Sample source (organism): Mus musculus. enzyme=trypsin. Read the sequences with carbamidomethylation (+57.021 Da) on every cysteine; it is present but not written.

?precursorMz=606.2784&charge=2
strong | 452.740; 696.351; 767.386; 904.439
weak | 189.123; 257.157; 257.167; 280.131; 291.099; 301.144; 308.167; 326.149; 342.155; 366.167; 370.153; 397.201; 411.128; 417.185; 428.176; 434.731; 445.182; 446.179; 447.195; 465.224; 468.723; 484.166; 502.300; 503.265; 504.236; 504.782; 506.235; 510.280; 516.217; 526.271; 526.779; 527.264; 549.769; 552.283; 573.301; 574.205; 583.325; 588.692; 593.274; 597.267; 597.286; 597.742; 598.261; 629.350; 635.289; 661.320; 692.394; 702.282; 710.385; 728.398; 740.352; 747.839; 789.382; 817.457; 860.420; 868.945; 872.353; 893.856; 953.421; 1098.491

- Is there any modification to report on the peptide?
  None to report.

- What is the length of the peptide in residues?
  Number of residues: 9.

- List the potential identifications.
  CFHAWSTFR (prob. 0.95)

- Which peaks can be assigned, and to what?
  597.267 precursor-H2O²⁺ | 696.351 y5 | 702.282 b5 | 767.386 y6 | 872.353 b7-H2O | 904.439 y7

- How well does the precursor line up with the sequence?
  Taking 606.2744 as the calculated m/z, the error equals +6.6 ppm.

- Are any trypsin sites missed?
  Zero missed sites.

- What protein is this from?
  Protein flightless-1 homolog (Flii, Q9JJ28), residues 1259 to 1267.

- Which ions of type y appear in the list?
  y5, y6 and y7.